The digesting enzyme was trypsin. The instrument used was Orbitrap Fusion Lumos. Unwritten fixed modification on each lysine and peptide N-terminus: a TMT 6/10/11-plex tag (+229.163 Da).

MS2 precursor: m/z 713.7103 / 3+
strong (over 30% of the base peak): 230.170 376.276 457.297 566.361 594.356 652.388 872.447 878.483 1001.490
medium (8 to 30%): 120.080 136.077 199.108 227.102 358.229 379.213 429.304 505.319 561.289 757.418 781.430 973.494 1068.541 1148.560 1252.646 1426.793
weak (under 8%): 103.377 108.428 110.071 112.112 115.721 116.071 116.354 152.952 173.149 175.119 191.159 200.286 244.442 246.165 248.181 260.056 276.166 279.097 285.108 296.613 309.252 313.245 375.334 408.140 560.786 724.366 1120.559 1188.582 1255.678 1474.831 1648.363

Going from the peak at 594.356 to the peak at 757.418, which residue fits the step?
Subtraction gives 163.062, which matches the residue mass of tyrosine (Y) (163.063).

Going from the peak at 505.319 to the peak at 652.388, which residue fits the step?
The step is 147.069; phenylalanine (F) has residue mass 147.068 and matches it.

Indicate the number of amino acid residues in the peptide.
Residues: 13.

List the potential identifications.
QVHYDEFIPEFEK [very high]

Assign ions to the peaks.
ion	m/z
y1+	376.276
y2+	505.319
y3+	652.388
y4+	781.430
y5+	878.483
b1+	358.229
b2+	457.297
b3+	594.356
b4+	757.418
b4++	379.213
b5+	872.447
b6+	1001.490
b7+	1148.560
a2+	429.304
a3+	566.361
a6+	973.494
a7+	1120.559
int. PE-CO	199.108
int. PE	227.102
int. YD	279.097
int. YDE	408.140
imm. H	110.071
imm. F	120.080
imm. Y	136.077
whole tag	230.170